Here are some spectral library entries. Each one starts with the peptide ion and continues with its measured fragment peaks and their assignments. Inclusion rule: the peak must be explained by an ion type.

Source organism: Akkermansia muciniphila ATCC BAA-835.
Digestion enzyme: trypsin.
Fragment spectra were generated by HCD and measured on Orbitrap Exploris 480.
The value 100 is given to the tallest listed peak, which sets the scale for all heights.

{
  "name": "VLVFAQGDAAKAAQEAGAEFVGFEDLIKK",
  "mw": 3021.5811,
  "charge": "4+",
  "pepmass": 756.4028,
  "msms": [[101.071, 10, "Q immonium"], [120.081, 44, "F immonium"], [129.102, 26, "y1-H2O"], [147.113, 7, "y1"], [185.165, 91, "a2"], [200.103, 8, "int. AQ"], [213.160, 100, "b2"], [219.149, 25, "int. VF-CO"], [247.144, 19, "int. VF"], [275.208, 13, "y2"], [312.228, 23, "b3"], [318.182, 9, "int. VFA"], [475.271, 7, "y8++"], [524.807, 8, "y9++"], [598.343, 12, "y10++"], [726.891, 7, "y13++"], [745.446, 11, "y6"], [789.075, 8, "y23+++"], [789.407, 14, "y23+++ isotope"], [831.765, 10, "y24+++"], [855.441, 22, "y25+++"], [892.512, 15, "y7"], [904.463, 22, "y26+++"], [937.485, 15, "y27+++"], [949.535, 85, "y8"], [1048.604, 33, "y9"], [1183.106, 23, "y23++"], [1195.675, 26, "y10"], [1282.655, 12, "y25++"], [1324.715, 17, "y11"], [1452.776, 13, "y13"]]
}
P(correct): 99%